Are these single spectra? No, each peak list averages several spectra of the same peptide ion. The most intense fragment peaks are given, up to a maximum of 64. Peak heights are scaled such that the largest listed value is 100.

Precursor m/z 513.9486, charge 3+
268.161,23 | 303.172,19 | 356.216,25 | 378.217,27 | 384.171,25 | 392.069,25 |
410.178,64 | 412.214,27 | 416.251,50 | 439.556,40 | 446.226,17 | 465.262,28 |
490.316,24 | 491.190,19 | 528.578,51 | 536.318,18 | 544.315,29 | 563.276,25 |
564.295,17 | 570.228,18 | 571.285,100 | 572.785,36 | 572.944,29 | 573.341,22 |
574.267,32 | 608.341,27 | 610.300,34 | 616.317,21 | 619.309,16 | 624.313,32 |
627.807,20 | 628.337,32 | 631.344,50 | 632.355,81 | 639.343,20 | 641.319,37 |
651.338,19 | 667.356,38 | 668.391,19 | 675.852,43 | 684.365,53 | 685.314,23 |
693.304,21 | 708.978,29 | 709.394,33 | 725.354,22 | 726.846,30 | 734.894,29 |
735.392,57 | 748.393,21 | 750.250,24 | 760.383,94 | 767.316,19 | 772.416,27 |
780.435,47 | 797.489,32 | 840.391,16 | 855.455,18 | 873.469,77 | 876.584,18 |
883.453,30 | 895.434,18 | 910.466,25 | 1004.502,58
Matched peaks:
y2 +QR 303.17
y3 +I 416.25
y4 +Q 544.32
y5 +S 631.34
y6 +E 760.38
y7 +L 873.47
y8 +M 1004.50
y9++ +H 571.29
y11++ +LI 684.37
y12++ +T 734.89
b5 536.32
b6 +M 667.36
b7 +L 780.44
y7-H2O 855.46
y10-NH3++ 619.31
y11-NH3++ 675.85
b3-H2O 268.16
b8-H2O++ 446.23
Assignment: ATLIHMLESQIQR
Confidence: 99%
Modified residues: none | Theoretical neutral mass: 1538.8239 Da | Matched intensity: 37%

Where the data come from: Source species: Zea mays. Fragment ions were generated by CID.